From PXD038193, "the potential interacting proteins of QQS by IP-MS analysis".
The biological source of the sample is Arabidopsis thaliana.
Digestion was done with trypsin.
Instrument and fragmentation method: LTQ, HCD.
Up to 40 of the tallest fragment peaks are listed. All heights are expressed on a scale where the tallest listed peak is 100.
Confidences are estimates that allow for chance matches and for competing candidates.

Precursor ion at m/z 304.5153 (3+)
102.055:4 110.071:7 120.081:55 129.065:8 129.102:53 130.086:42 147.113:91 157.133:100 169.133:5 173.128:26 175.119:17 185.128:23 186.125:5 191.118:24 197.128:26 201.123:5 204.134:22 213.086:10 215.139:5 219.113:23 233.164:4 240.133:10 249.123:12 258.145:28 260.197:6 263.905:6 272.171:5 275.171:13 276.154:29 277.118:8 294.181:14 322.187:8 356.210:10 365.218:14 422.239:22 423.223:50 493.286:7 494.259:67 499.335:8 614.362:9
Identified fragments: 173.128: a(2), 175.119: y(1), 201.123: b(2), 272.171: y(2), 356.210: y(6) 2+, 494.259: b(5)-H2O, 499.335: y(4), 614.362: y(5)
Best candidate: SLPDVKPR
Estimated confidence: 98%
PTMs: none
Precursor error: +0.5 ppm
Matched intensity: 17%
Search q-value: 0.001
Neutral mass: 910.524 Da
Residues the ladder does not order: S1-L2, V5-K6